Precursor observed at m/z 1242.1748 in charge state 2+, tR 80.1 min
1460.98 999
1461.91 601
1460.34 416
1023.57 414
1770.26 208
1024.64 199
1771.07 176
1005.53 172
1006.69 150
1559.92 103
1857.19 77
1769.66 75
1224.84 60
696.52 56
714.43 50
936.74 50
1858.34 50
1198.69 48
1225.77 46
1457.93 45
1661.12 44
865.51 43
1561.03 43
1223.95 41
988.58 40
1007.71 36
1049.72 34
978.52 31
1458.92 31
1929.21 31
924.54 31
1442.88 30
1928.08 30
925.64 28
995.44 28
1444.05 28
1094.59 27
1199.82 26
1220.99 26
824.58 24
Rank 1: GIEGAQASPLVPGAGEIINTDNIIK[Label:13C(6)] [highly likely]
Chemical formula: C102[13C]6H181N29O37 | Explained intensity: 74% | Bond coverage: 8 of 24 | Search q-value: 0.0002 | Protein: ATP-binding cassette sub-family D member 3 (Abcd3, P55096) | Position in protein: 417-441 | Taxon: Mus musculus | Neutral mass: 2482.335 Da | Order taken from the database: G1-Q6, P9-L10, P12-E16, N19-K25
Peak annotations:
1460.98 999 (y14)
1461.91 601 (y14+i)
1460.34 416 (n/a)
1023.57 414 (b11)
1770.26 208 (y17)
1024.64 199 (b11+i)
1771.07 176 (y17+i)
1005.53 172 (b11-H2O)
1006.69 150 (n/a)
1559.92 103 (y15)
1857.19 77 (y18)
1769.66 75 (n/a)
1224.84 60 (n/a)
696.52 56 (b8-H2O)
714.43 50 (b8)
936.74 50 (y8)
1858.34 50 (y18+i)
1198.69 48 (n/a)
1225.77 46 (n/a)
1457.93 45 (n/a)
1661.12 44 (b18)
865.51 43 (n/a)
1561.03 43 (y15+i)
1223.95 41 (n/a)
988.58 40 (n/a)
1007.71 36 (n/a)
1049.72 34 (y9)
978.52 31 (n/a)
1458.92 31 (n/a)
1929.21 31 (y19+i)
924.54 31 (b10)
1442.88 30 (y14-H2O)
1928.08 30 (y19)
925.64 28 (n/a)
995.44 28 (n/a)
1444.05 28 (y14-H2O+i)
1094.59 27 (n/a)
1199.82 26 (n/a)
1220.99 26 (n/a)
824.58 24 (n/a)

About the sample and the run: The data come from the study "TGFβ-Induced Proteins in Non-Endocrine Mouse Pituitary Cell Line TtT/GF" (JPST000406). This one is from Mus musculus. Conditions of this sample: strain: TtT/GF; material: cultured cells; silac mix: vehicle (light) and SB431542 TGFβ receptor I inhibitor (heavy); fraction: fraction 3. Protein cleavage by trypsin. Instrument of acquisition: LTQ Orbitrap. MS2 resolution: low (0.5 m/z tolerance).